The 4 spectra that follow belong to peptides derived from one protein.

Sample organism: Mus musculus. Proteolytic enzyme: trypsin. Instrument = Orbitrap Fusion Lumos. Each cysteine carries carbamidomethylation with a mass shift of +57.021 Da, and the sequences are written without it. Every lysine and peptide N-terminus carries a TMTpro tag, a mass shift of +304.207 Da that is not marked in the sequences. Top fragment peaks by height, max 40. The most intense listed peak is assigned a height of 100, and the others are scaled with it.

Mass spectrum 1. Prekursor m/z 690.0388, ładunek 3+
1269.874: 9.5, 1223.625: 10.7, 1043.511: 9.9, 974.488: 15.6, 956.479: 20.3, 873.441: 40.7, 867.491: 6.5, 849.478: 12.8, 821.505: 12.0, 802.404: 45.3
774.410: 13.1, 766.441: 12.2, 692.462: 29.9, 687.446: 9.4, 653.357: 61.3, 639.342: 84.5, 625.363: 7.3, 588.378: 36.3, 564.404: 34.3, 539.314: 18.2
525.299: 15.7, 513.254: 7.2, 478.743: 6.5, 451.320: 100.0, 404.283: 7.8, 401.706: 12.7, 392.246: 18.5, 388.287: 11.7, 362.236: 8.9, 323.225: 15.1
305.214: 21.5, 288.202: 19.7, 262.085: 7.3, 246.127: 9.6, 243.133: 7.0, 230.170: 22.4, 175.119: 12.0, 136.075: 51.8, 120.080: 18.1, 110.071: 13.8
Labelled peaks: y1 = 451.320, y2 = 564.404, y4 = 692.462, y5 = 821.505, b1 = 362.236, b2 = 525.299, b3 = 639.342, b4 = 802.404, b5 = 873.441, b6 = 974.488, b6-H2O = 956.479, a4 = 774.410, LE internal = 243.133, TC internal = 262.085, immonium Y = 136.075, whole tag = 305.214
Match: GYNYATCLEGALK, probability 0.99

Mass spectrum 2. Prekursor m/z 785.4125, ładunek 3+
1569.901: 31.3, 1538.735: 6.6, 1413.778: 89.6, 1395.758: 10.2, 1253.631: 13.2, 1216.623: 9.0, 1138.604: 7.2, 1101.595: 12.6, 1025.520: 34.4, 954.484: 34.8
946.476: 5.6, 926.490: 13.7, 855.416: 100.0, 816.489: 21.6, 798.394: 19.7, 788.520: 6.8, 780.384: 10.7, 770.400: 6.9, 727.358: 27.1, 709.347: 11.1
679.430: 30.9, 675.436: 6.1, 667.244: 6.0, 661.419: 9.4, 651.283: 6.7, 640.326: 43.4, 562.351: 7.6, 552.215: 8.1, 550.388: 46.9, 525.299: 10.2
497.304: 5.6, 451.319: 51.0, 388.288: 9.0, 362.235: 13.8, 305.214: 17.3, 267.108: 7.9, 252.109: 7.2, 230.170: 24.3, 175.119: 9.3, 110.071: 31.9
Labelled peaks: y1 = 451.319, y2 = 550.388, y3 = 679.430, y4 = 816.489, y7 = 1101.595, y8 = 1216.623, b1 = 362.235, b2 = 525.299, b3 = 640.326, b4 = 727.358, b5 = 798.394, b6 = 855.416, b7 = 954.484, b8 = 1025.520, b9 = 1138.604, b10 = 1253.631, b13 = 1538.735, y3-H2O = 661.419, y12-NH3^2 = 770.400, b4-H2O = 709.347, b5-H2O = 780.384, a2 = 497.304, a7 = 926.490, NH internal = 252.109, HE internal = 267.108, immonium H = 110.071, whole tag = 305.214
Match: GYDSAGVAIDGNNHEVK, probability 0.99

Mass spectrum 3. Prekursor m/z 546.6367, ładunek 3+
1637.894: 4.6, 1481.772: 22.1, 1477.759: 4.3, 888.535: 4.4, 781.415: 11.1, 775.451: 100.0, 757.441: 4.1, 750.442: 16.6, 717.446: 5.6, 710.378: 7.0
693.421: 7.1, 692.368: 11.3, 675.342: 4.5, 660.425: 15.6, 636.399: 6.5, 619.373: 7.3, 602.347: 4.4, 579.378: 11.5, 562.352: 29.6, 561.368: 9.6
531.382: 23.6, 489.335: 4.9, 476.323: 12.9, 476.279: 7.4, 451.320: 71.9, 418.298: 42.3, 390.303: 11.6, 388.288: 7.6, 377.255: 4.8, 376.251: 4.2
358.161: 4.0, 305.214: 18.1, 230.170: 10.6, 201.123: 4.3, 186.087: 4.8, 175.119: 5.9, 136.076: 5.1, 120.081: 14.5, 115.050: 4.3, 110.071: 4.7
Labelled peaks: y1 = 451.320, y2 = 579.378, b2 = 476.279, b4 = 710.378, b5 = 781.415, y2-H2O = 561.368, y2-NH3 = 562.352, b4-H2O = 692.368, prec = 1637.894, immonium F = 120.081, whole tag = 305.214
Match: GNFSAFMQK, probability 0.99

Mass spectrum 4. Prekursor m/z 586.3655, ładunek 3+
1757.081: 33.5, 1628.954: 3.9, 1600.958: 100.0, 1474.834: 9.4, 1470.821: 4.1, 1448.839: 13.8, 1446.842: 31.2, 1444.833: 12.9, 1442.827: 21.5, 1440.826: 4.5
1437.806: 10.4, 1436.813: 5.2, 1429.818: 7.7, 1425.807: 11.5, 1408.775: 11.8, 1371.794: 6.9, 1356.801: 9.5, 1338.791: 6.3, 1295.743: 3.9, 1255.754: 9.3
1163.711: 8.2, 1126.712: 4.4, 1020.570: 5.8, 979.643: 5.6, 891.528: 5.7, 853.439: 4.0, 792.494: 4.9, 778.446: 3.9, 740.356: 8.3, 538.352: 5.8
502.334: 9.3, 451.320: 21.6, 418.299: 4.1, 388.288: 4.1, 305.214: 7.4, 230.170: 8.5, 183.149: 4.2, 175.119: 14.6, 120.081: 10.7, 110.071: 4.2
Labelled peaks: y1 = 175.119, y4 = 502.334, y6 = 778.446, y7 = 891.528, y8 = 1020.570, b3 = 979.643, b4 = 1126.712, b5 = 1255.754, b6 = 1356.801, b6-H2O = 1338.791, prec = 1757.081, immonium F = 120.081, whole tag = 305.214
Match: KEIFETLIR, probability 0.99

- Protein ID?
  Glutamine--fructose-6-phosphate aminotransferase [isomerizing] 2 (Gfpt2, Q9Z2Z9).

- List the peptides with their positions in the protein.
  KEIFETLIR (17-25), GYDSAGVAIDGNNHEVK (34-50), GNFSAFMQK (320-328), GYNYATCLEGALK (547-559).

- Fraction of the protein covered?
  48 out of 682 residues (7%).